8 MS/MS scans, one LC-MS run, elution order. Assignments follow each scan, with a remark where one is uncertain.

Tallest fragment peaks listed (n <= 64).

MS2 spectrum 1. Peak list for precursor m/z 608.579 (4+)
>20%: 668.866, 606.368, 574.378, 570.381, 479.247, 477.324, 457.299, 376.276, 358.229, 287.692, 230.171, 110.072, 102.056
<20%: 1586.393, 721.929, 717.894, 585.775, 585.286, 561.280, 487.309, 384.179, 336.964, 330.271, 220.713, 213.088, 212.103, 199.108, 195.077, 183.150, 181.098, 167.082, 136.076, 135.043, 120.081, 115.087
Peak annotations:
110.072,H immonium
120.081,F immonium
181.098,internal TP-H2O
199.108,internal TP
230.171,tag ion
287.692,y3++
358.229,b1
376.276,y1
457.299,b2
477.324,y2
570.381,b3
574.378,y3
668.866,b11-H3PO4++
Ranked matches:
- (tmt)-QVLPSGASHFT(ph)PPQTPTK(tmt) [low]
- (tmt)-QVLPSGAS(ph)HFTPPQTPTK(tmt) [very low]
- (tmt)-QVLPS(ph)GASHFTPPQTPTK(tmt) [very low]
The peaks do not settle the modification site.
Species: Mus musculus

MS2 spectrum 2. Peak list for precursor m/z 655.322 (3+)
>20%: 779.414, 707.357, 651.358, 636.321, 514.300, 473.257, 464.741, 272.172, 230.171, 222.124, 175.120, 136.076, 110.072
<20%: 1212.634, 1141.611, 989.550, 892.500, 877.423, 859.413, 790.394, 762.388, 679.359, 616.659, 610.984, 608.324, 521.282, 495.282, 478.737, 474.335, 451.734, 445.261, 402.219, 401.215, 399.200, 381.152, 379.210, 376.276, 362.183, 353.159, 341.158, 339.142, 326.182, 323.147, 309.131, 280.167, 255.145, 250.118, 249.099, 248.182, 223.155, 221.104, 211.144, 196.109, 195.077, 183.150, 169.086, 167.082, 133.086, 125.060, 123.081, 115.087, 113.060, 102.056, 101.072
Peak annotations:
101.072,Q immonium
102.056,E immonium
110.072,H immonium
136.076,Y immonium
175.120,y1
183.150,internal PL-CO
211.144,internal PL
230.171,tag ion
255.145,y2-NH3
272.172,y2
326.182,y5++
379.210,internal LQH
401.215,y3
402.219,b2
445.261,a3
473.257,b3
495.282,y8++
514.300,y4
608.324,a4
636.321,b4
651.358,y5
679.359,a5
707.357,b5
762.388,y6-NH3
779.414,y6
790.394,b6-H2O
877.423,b7-H3PO4
892.500,y7
989.550,y8
Ranked matches:
- (tmt)-DGAYATS(ph)PLQHLEPR [moderate]
- (tmt)-DGAYAT(ph)SPLQHLEPR [very low]
The peaks do not settle the modification site.
Species: Mus musculus

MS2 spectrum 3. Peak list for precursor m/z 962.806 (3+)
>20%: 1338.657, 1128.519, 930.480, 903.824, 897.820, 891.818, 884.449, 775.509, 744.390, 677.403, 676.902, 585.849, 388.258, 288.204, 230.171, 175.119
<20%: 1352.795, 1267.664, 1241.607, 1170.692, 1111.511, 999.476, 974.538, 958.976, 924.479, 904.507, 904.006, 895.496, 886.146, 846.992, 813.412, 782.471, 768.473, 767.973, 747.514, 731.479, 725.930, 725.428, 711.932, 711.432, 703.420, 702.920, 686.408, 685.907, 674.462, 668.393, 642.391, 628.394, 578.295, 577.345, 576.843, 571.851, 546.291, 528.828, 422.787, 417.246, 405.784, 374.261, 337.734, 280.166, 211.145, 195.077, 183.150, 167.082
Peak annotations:
175.119,y1
183.150,internal PI-CO
211.145,internal PI
230.171,tag ion
288.204,y2
337.734,b2++
388.258,b3++
417.246,y3
528.828,b6++
546.291,y4
576.843,b7-H2O++
577.345,b7-H2O++ M+1
585.849,b7++
642.391,b8++
674.462,b2
676.902,b9-H3PO4++
677.403,b9-H3PO4++ M+1
725.428,b10-H3PO4++
725.930,b10-H3PO4++ M+1
744.390,y6
747.514,a3
775.509,b3
813.412,y7-H3PO4
884.449,y8-H3PO4
904.006,b13-H3PO4++
904.507,b13-H3PO4++ M+1
999.476,y9-H3PO4
1128.519,y10-H3PO4
1170.692,b7
1241.607,y11-H3PO4
1338.657,y12-H3PO4
1352.795,b9-H3PO4
Ranked matches:
- (tmt)-SK(tmt)TPPSNLS(ph)PIEDAS(ph)PTEELR [very high]
Modified residues: a TMT 6/10/11-plex tag on the N-terminus, a TMT 6/10/11-plex tag on K2, phosphorylation on S9 and phosphorylation on S15
Calculated monoisotopic mass: 2885.3866 Da
Species: Mus musculus

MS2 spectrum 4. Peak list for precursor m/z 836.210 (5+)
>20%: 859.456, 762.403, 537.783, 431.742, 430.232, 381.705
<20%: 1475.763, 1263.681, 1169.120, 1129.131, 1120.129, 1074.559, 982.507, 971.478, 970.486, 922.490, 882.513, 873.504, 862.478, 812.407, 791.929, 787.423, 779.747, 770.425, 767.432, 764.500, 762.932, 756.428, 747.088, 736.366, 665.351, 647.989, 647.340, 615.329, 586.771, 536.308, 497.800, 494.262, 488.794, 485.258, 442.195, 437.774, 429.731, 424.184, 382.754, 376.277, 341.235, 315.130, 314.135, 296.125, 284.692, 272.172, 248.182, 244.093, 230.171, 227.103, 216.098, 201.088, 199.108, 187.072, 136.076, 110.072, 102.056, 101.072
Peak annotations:
101.072,Q immonium
102.056,E immonium
187.072,internal GE
199.108,internal PE-CO
201.088,internal EA
216.098,internal SQ
227.103,internal PE
230.171,tag ion
244.093,internal GGE
284.692,b3-H3PO4++
296.125,internal PES-H2O
314.135,internal PES
315.130,internal GGEA
341.235,b4-H3PO4++
376.277,y1
381.705,y4++
430.232,y5++
431.742,b5-H3PO4++
442.195,internal PESQ
485.258,y6-H2O++
494.262,y6++
536.308,y2
537.783,b7-H3PO4++
586.771,b7++
647.340,y3-H2O
647.989,b12+++
665.351,y3
736.366,b15+++
762.403,y4
770.425,internal PEK(tmt)GE
812.407,b17+++
859.456,y5
862.478,b5-H3PO4
922.490,b12-H3PO4++
970.486,y6-NH3
971.478,b12++
1074.559,b7-H3PO4
1169.120,b17-H3PO4++
Ranked matches:
- (tmt)-RLS(ph)LT(ph)PDPEK(tmt)GEPPALDPESQGGEAQPPEC(cam)K(tmt) [high]
Modified residues: a TMT 6/10/11-plex tag on the N-terminus, phosphorylation on S3, phosphorylation on T5, a TMT 6/10/11-plex tag on K10, carbamidomethylation on C30 and a TMT 6/10/11-plex tag on K31
Calculated monoisotopic mass: 4176.0096 Da
Species: Mus musculus

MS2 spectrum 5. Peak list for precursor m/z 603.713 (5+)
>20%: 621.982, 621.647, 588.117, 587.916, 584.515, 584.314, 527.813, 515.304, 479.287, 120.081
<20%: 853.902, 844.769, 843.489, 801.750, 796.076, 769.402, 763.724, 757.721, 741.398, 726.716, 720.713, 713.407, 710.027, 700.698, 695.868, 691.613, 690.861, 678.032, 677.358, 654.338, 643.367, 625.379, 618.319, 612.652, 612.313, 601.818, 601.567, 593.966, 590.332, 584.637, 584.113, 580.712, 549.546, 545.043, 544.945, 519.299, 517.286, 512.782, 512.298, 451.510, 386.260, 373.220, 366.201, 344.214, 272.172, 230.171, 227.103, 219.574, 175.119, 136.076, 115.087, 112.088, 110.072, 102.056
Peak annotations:
102.056,E immonium
112.088,R-NH3 immonium
120.081,F immonium
175.119,y1
230.171,tag ion
373.220,y3
386.260,b2
479.287,y8++
512.298,y4-NH3
515.304,b3
519.299,y9-NH3++
527.813,y9++
544.945,b12+++
584.113,p-H3PO4^5
593.966,b13+++
618.319,y10++
625.379,y5-NH3
713.407,a5
741.398,b5
843.489,y7-NH3
Ranked matches:
- (tmt)-GVEPEEFDRTSRFT(ph)PPAFIRPTR [moderate]
- (tmt)-GVEPEEFDRTS(ph)RFTPPAFIRPTR [very low]
- (tmt)-GVEPEEFDRT(ph)SRFTPPAFIRPTR [very low]
The peaks do not settle the modification site.
Species: Mus musculus

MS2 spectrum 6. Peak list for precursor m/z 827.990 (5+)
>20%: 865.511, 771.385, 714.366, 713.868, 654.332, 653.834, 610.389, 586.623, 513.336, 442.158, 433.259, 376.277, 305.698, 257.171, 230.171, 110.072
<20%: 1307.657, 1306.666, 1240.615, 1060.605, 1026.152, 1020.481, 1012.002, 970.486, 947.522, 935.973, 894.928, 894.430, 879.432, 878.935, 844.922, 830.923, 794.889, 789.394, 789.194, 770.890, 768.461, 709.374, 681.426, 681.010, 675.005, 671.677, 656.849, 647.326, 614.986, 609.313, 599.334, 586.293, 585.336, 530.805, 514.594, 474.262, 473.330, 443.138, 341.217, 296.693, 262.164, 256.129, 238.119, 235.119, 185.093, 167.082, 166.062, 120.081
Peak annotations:
110.072,H immonium
120.081,F immonium
167.082,internal PS-H2O
185.093,internal PS
230.171,tag ion
235.119,internal HP
238.119,internal PSA-H2O
256.129,internal PSA
257.171,y2++
305.698,y3++
341.217,y4++
376.277,y1
433.259,y6++
442.158,internal PNDD
474.262,b6++
513.336,y2
530.805,b7++
599.334,b8++
610.389,y3
653.834,y10++
654.332,y10++ M+1
681.426,y4
713.868,b10++
714.366,b10++ M+1
768.461,y5
770.890,b11++
865.511,y6
878.935,b13-H3PO4++
894.430,y15++
894.928,y15++ M+1
947.522,b6
1060.605,b7
1306.666,y10
Ranked matches:
- (tmt)-FRTPSELHNDNFS(ph)LS(ph)TIAEGSHPNDDPSAPHK(tmt) [low]
- (tmt)-FRTPSELHNDNFS(ph)LST(ph)IAEGSHPNDDPSAPHK(tmt) [very low]
- (tmt)-FRTPSELHNDNFS(ph)LSTIAEGS(ph)HPNDDPSAPHK(tmt) [very low]
The peaks do not settle the modification site.
Species: Mus musculus

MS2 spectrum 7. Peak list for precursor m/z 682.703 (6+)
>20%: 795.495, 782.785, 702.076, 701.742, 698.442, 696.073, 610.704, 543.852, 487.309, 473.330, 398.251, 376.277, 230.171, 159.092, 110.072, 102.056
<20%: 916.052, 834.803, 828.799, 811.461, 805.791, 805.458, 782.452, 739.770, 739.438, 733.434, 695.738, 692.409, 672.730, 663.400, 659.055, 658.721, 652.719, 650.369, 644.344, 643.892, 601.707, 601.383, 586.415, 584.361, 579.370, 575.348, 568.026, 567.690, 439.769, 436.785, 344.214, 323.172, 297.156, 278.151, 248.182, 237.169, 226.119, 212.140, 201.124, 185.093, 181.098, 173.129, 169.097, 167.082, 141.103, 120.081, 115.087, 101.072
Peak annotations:
101.072,Q immonium
102.056,E immonium
141.103,internal PA-CO
159.092,W immonium
167.082,internal SP-H2O
169.097,internal PA
173.129,internal SL-CO
185.093,internal SP
201.124,internal SL
226.119,internal PQ
230.171,tag ion
237.169,y2++
297.156,internal PAQ
323.172,internal PPQ
376.277,y1
398.251,y5++
436.785,b4++
439.769,y6-H3PO4++
473.330,y2
487.309,b5++
543.852,b6++
567.690,b10+++
568.026,b10+++ M+1
579.370,b7++
584.361,y3-NH3
601.383,y3
610.704,b11+++
643.892,b8++
663.400,b9-H2O++
672.730,b12+++
698.442,y4
701.742,b13+++
702.076,b13+++ M+1
739.438,b14+++
739.770,b14+++ M+1
782.452,b15+++
782.785,b15+++ M+1
795.495,y5
811.461,b16+++
Ranked matches:
- (tmt)-DK(tmt)VATLAEGK(tmt)EWSLESSPAQNWT(ph)PPQPK(tmt) [moderate]
- (tmt)-DK(tmt)VATLAEGK(tmt)EWSLESS(ph)PAQNWTPPQPK(tmt) [very low]
- (tmt)-DK(tmt)VATLAEGK(tmt)EWSLES(ph)SPAQNWTPPQPK(tmt) [very low]
- (tmt)-DK(tmt)VATLAEGK(tmt)EWS(ph)LESSPAQNWTPPQPK(tmt) [very low]
The peaks do not settle the modification site.
Species: Mus musculus

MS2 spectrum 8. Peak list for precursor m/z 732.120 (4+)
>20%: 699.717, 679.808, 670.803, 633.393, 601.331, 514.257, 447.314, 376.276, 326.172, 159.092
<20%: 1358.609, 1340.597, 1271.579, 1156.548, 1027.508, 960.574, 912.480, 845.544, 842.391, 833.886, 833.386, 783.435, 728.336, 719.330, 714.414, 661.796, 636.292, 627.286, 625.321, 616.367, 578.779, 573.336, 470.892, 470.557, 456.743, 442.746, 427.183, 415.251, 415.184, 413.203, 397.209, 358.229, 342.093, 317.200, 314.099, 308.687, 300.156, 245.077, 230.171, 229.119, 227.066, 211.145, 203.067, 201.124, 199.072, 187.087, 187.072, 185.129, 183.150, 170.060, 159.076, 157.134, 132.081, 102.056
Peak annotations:
102.056,E immonium
157.134,internal AL-CO
159.076,internal DA-CO
159.092,W immonium
183.150,internal PL-CO
185.129,internal AL
187.072,internal DA
201.124,internal LD-CO
203.067,internal DS
211.145,internal PL
227.066,internal ED-H2O
229.119,internal LD
230.171,tag ion
245.077,internal ED
300.156,internal LDA
308.687,y3-NH3++
317.200,y3++
326.172,internal PLD
358.229,b2
376.276,y1
397.209,internal PLDA
413.203,internal DSPL
415.184,internal DALD
415.251,b3
447.314,y2
573.336,a4
601.331,b4
616.367,y3-NH3
625.321,internal PLDALD
633.393,y3
714.414,b5
783.435,b6-H3PO4
845.544,y5
912.480,b7-H3PO4
960.574,y6
1027.508,b8-H3PO4
1156.548,b9-H3PO4
1271.579,b10-H3PO4
1358.609,b11-H3PO4
Ranked matches:
- (tmt)-GAGWLS(ph)EDEDSPLDALDLVWAK(tmt) [very high]
Modified residues: a TMT 6/10/11-plex tag on the N-terminus, phosphorylation on S6 and a TMT 6/10/11-plex tag on K22
Calculated monoisotopic mass: 2924.4251 Da
Species: Mus musculus

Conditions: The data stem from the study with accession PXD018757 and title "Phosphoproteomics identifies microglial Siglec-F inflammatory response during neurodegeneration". The specimen is from Mus musculus. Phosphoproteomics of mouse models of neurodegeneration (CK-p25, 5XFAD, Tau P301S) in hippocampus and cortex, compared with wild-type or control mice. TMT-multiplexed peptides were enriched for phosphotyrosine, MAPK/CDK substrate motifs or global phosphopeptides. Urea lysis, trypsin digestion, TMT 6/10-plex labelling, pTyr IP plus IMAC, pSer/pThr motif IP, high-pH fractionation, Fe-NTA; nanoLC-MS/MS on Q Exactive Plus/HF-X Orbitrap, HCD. Recorded for this sample: method: TMT labelled, phosphopeptide enrichment, LC-MS/MS. The proteins underwent trypsin digestion. Which fragmentation method? HCD.